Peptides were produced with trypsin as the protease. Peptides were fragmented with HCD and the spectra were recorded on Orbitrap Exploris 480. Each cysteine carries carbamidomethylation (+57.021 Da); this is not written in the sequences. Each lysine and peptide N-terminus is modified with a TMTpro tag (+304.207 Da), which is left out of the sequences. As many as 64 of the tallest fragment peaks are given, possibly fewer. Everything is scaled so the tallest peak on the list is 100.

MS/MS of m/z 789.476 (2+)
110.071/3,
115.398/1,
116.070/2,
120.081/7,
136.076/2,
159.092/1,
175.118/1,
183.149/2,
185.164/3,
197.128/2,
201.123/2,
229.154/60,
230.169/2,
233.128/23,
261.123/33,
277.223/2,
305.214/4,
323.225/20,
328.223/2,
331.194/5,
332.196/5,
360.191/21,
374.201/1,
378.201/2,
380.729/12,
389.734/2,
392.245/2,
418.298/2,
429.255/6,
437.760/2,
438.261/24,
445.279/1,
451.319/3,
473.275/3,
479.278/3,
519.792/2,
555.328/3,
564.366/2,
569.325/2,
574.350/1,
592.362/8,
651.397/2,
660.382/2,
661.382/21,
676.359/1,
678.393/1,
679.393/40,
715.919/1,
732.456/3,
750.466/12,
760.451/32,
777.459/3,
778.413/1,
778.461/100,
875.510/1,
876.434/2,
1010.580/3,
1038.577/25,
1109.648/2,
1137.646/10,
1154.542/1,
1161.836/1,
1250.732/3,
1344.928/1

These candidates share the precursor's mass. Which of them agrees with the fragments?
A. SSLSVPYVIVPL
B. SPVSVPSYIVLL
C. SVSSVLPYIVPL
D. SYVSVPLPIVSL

(A)
Per candidate, the matched b and y ions number 11 for A, 1 for B, 5 for C and 1 for D.

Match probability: 99%
Fragment annotation: 136.08 -> imm(Y); 197.13 -> internal VP; 201.12 -> internal SL; 229.15 -> y2; 233.13 -> internal PY-CO; 261.12 -> internal PY; 305.21 -> intact tag; 328.22 -> y3; 360.19 -> internal VPY; 392.25 -> b1; 473.28 -> internal PYVI; 479.28 -> b2; 564.37 -> a3; 574.35 -> b3-H2O; 592.36 -> b3; 651.40 -> a4; 661.38 -> b4-H2O; 679.39 -> b4; 750.47 -> a5; 760.45 -> b5-H2O; 778.46 -> b5; 875.51 -> b6; 1010.58 -> a7; 1038.58 -> b7; 1109.65 -> a8; 1137.65 -> b8; 1250.73 -> b9